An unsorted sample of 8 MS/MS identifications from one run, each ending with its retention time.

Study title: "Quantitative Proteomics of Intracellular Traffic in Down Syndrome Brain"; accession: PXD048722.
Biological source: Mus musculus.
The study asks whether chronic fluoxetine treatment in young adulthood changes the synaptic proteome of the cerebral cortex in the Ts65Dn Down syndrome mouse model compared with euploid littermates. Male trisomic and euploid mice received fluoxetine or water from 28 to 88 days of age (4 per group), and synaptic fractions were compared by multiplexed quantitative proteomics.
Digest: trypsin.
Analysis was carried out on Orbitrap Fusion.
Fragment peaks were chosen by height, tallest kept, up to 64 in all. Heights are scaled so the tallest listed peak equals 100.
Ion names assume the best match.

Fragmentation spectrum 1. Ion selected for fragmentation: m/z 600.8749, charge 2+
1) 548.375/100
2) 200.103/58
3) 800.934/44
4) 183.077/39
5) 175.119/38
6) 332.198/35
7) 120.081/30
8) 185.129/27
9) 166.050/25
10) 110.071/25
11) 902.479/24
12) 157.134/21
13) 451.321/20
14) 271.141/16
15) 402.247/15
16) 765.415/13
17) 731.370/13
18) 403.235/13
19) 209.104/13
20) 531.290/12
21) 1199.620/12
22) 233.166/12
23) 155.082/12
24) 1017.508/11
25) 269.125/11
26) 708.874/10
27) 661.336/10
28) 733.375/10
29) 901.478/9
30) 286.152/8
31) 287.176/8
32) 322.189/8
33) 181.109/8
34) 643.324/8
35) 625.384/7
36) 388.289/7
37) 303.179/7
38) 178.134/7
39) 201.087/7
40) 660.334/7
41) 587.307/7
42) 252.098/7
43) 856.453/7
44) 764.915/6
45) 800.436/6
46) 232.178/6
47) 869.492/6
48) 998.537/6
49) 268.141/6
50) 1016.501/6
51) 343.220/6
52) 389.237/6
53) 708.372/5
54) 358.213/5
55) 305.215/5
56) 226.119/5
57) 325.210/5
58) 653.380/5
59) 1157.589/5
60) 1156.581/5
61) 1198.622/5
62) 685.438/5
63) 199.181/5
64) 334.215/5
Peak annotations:
Imm-H 110.071
Imm-F 120.081
a2 157.134
b2 185.129
whole tag 305.215
internal-IAH 322.189
b3 332.198
internal-AFIA 403.235
y1 451.321
y2 548.375
a6 625.384
b6 653.380
y3 685.438
Potential peptides: {"LAFIAHPK[TMTpro]": "95%"}
tR = 80.2 min

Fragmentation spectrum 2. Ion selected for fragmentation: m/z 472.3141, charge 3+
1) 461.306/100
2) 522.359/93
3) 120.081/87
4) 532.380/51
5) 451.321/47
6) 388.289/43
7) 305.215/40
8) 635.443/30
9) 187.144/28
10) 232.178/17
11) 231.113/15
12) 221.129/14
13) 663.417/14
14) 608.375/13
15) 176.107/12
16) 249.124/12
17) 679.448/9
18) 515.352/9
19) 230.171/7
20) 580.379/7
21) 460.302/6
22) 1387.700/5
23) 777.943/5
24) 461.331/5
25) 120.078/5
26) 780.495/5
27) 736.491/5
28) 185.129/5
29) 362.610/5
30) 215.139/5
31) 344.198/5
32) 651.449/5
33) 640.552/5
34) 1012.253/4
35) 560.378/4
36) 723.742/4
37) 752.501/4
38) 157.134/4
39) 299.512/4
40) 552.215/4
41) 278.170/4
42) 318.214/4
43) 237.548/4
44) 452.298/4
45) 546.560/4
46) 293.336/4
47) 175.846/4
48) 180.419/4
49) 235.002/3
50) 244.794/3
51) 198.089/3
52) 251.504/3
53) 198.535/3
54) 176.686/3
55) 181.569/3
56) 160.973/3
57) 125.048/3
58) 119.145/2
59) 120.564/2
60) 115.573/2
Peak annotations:
Imm-F 120.081
internal-LA-CO 157.134
internal-LA 185.129
internal-TL-CO 187.144
internal-TL 215.139
internal-FT-CO 221.129
internal-FT-H2O 231.113
internal-FT 249.124
whole tag 305.215
y1 451.321
b2-NH3 515.352
y2 522.359
b2 532.380
internal-K[TMTpro]F 580.379
y3 635.443
a3 651.449
b3 679.448
y4 736.491
a4 752.501
b4 780.495
Potential peptides: {"VK[TMTpro]FTLAK[TMTpro]": "98%"}
tR = 103.0 min

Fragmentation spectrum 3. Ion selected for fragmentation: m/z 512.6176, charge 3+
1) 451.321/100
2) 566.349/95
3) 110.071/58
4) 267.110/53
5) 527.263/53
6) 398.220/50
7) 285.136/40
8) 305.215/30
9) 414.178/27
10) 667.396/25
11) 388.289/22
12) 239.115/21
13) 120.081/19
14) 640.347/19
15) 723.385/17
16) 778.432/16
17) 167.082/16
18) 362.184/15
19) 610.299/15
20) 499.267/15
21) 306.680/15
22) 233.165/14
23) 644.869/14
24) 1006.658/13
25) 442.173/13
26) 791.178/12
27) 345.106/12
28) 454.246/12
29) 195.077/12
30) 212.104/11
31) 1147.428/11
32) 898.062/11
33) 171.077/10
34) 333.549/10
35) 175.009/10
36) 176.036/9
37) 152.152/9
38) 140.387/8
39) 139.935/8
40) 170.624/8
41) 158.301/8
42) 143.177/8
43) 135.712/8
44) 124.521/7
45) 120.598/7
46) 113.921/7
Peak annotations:
Imm-H 110.071
Imm-F 120.081
a2 233.165
internal-HE-CO 239.115
internal-HE 267.110
internal-FH 285.136
whole tag 305.215
b3 398.220
internal-FHE 414.178
y1 451.321
a4 499.267
b4 527.263
y2 566.349
b5 640.347
y3 667.396
b6-H2O 723.385
y4-NH3 778.432
Potential peptides: {"IFHELTQTDK[TMTpro]": "99%"}
tR = 66.1 min

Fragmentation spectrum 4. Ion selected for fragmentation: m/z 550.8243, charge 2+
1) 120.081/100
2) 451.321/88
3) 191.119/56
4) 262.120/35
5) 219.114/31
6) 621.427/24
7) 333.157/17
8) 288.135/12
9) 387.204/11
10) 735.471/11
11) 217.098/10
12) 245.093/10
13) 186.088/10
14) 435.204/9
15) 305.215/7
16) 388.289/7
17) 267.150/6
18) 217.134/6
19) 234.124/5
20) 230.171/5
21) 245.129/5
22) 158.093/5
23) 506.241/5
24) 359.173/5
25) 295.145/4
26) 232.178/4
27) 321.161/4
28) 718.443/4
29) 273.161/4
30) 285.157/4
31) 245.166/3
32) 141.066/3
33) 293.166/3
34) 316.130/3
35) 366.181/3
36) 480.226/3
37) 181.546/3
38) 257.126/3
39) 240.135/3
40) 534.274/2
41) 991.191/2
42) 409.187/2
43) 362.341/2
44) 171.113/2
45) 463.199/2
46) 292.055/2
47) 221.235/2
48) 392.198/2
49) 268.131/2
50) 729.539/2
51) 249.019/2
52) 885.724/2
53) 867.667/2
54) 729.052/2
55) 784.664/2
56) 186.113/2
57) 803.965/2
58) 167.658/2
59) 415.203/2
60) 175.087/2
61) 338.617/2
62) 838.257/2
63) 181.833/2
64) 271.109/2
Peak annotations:
Imm-F 120.081
internal-NA-CO 158.093
internal-AV 171.113
internal-NA 186.088
a2 191.119
b2 219.114
internal-FN-CO 234.124
internal-FN 262.120
internal-FF-CO 267.150
internal-NAV 285.157
internal-FF 295.145
whole tag 305.215
internal-FNA 333.157
b3 366.181
internal-FFN 409.187
y1 451.321
b4-NH3 463.199
b4 480.226
y3 621.427
y4-NH3 718.443
y4 735.471
Potential peptides: {"AFFNAVK[TMTpro]": "85%", "something else": "15%"}
tR = 108.7 min

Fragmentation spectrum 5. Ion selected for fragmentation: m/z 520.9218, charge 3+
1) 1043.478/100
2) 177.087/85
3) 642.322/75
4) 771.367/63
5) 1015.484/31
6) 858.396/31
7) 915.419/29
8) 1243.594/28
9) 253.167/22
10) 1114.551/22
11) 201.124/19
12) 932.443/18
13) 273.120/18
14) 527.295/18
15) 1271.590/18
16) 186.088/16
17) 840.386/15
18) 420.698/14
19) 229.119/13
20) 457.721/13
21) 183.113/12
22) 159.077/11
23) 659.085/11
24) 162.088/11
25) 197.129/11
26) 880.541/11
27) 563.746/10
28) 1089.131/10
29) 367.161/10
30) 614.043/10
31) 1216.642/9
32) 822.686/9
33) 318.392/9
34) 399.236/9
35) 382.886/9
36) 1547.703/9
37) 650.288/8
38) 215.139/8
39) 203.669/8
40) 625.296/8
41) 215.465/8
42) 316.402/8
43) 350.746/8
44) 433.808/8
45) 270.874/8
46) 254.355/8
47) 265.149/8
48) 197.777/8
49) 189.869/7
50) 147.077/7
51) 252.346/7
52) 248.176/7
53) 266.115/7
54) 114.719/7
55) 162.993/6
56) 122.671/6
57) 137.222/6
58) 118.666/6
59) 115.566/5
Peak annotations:
y2-H2O 159.077
y2 177.087
internal-IS-H2O 183.113
internal-GQ 186.088
internal-IS 201.124
internal-VE 229.119
b2-NH3 253.167
internal-SGQ 273.120
b3 399.236
b7-H2O^2 420.698
b4 527.295
b5-NH3 625.296
b5 642.322
b6 771.367
b7-H2O 840.386
b7 858.396
b8 915.419
a9 1015.484
b9 1043.478
a11 1243.594
b11 1271.590
Potential peptides: {"IREQDESGQVEISA": "99%"}
tR = 51.3 min

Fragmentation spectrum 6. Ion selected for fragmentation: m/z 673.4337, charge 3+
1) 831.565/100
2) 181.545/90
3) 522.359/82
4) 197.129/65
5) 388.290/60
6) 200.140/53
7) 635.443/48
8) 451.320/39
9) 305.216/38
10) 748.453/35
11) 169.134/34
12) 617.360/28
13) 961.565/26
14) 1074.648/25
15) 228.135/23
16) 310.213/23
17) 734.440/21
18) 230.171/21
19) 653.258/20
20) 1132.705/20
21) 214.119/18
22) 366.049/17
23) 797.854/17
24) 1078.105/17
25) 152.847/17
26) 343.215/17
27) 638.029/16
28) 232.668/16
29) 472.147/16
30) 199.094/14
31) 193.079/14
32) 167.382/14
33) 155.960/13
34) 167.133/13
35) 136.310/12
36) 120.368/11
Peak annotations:
whole tag 305.216
internal-IPV 310.213
y1 451.320
y2 522.359
y3 635.443
internal-DSK[TMTpro]V 734.440
b4 748.453
y5 831.565
b6 961.565
b7 1074.648
Potential peptides: {"LDSK[TMTpro]VNIIPVIAK[TMTpro]": "99%"}
tR = 154.2 min

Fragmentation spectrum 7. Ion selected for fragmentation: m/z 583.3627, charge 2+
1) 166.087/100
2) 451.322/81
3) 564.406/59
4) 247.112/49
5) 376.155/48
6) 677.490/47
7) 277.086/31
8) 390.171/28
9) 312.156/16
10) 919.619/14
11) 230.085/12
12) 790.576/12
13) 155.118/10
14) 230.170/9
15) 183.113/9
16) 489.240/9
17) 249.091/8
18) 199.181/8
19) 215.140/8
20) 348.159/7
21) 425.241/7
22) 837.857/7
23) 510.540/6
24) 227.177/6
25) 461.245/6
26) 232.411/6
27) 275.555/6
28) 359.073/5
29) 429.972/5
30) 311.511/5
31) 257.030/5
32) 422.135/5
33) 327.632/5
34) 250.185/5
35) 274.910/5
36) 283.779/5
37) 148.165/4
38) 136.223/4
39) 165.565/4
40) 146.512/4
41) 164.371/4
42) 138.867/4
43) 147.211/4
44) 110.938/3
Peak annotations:
b2-CH4SO 183.113
internal-LL-CO 199.181
internal-LL 227.177
b2 247.112
internal-M[Oxidation]E-CO 249.091
internal-M[Oxidation]E 277.086
b3-CH4SO 312.156
a3 348.159
b3 376.155
internal-M[Oxidation]EL 390.171
b4-CH4SO 425.241
y1 451.322
a4 461.245
b4 489.240
y2 564.406
y3 677.490
y4 790.576
y5 919.619
Potential peptides: {"VM[Oxidation]ELLLK[TMTpro]": "98%"}
tR = 115.3 min

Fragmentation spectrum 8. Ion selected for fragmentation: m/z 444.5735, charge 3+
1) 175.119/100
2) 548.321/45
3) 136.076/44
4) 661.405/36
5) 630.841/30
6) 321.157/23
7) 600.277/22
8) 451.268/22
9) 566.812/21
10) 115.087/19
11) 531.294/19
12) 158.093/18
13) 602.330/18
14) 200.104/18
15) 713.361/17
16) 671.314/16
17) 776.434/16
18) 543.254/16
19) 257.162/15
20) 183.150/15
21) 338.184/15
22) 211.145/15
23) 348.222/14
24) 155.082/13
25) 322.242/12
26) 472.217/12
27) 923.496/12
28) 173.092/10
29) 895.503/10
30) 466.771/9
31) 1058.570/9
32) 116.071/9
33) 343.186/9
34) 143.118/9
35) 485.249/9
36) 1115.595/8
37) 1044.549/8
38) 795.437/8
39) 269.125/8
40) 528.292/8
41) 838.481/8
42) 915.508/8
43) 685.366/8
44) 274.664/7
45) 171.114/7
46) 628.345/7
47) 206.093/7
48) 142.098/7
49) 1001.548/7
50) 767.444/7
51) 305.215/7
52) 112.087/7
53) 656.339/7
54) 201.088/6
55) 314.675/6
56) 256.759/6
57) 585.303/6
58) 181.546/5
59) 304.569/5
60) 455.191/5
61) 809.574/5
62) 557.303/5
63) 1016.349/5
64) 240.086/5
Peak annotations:
Imm-R-NH3 112.087
Imm-Y 136.076
y1-NH3 158.093
internal-AE-CO 173.092
y1 175.119
internal-LP-CO 183.150
b3 200.104
internal-AE 201.088
internal-LP 211.145
y4^2 274.664
y2-NH3 321.157
y2 338.184
y3 451.268
y7^2 466.771
internal-AERD 472.217
y8^2 531.294
y4 548.321
y9^2 566.812
y10^2 602.330
y11^2 630.841
y5 661.405
b7 671.314
y6 776.434
y7-NH3 915.508
y8-NH3 1044.549
y9-NH3 1115.595
Potential peptides: {"AGAAERDLPLYR": "99%"}
tR = 58.4 min